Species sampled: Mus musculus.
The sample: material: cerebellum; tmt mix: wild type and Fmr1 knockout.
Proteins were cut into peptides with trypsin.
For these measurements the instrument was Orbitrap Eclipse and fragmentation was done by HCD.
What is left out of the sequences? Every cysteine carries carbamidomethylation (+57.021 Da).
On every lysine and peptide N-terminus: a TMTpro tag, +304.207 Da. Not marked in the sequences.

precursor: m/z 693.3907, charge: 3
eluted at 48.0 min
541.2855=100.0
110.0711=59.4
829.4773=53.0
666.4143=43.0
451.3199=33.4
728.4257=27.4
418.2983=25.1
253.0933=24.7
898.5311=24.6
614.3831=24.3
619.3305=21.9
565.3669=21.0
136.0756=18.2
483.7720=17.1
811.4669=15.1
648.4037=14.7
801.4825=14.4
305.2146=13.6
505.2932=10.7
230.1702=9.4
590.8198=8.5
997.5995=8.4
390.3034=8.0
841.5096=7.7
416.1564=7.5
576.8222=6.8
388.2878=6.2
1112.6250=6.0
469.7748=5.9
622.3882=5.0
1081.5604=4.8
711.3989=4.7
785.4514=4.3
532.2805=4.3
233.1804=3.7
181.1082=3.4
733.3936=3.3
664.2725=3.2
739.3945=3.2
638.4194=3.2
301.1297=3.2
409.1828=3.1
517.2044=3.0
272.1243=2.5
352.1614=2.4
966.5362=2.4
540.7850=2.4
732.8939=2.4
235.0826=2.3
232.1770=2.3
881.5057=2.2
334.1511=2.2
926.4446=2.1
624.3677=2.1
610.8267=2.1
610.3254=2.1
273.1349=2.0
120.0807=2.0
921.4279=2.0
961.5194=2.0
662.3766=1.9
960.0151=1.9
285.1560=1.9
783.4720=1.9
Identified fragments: y1 +K 451.3199, y2 +Y 614.3831, y3 +N 728.4257, y4 +L 841.5096, y5 +G 898.5311, y6 +V 997.5995, y7 +D 1112.6250, b1 +I 418.2983, b2 +F 565.3669, b3 +T 666.4143, b4 +Y 829.4773, b5 +H 966.5362, b5^2 483.7720, b6 +D 1081.5604, b6^2 541.2855, b7^2 +V 590.8198, b8^2 +G 619.3305, b10^2 +LN 732.8939, y3-17 711.3989, y5-17 881.5057, b3-18 648.4037, b4-18 811.4669, b6-18^2 532.2805, b8-18^2 610.3254, a1 390.3034, a3 638.4194, a4 801.4825, int HD 253.0933, int DVG 272.1243, int YH-28 273.1349, int GLN 285.1560, int YH 301.1297, int HDV 352.1614, int HDVG 409.1828, int YHD 416.1564, int TYHD 517.2044, immonium H 110.0711, immonium F 120.0807, immonium Y 136.0756, cleaved tag 305.2146, b8-18^2 13C 610.8267, b10^2 13C 733.3936
Suggested sequence: IFTYHDVGLNYK
Confidence in the match: near certain
Other candidates: none
Elemental formula: C86[13C]14H150N18[15N]4O25
Calculated mass: 2077.1494 Da
Precursor mass error: +0.4 ppm
Intensity explained: 88%
Bond coverage: 11 of 11
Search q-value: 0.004
Precursor neutral mass: 2077.150 Da
Residues whose order the peaks leave open: none